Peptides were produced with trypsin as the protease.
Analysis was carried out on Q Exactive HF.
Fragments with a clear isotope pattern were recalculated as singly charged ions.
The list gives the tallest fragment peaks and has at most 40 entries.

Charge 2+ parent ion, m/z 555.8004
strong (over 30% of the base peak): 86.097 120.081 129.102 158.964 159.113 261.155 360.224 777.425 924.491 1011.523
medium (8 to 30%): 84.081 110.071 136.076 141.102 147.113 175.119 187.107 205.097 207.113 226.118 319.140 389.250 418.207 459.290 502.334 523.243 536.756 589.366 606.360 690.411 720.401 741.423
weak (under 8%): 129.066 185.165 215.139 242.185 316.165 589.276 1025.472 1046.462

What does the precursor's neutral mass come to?
Take the m/z, subtract 1.00728, multiply what remains by 2, and you get 1109.586 Da.

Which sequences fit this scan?
1) VSFGNFVVNK | 99%

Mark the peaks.
ion	m/z
imm K-17	84.08
imm F	120.08
y(1)-18	129.10
y(1)	147.11
a(2)	159.11
b(2)	187.11
int(FG)	205.10
y(2)	261.16
b(3)-18	316.17
int(FGN)	319.14
y(3)	360.22
int(GNFV)	418.21
y(4)	459.29
y(5)	606.36
y(6)	720.40
y(7)	777.43
y(8)	924.49
y(9)	1011.52

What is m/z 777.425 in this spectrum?
m/z 777.425: y(7), the last 7 residues (GNFVVNK), charge 1+.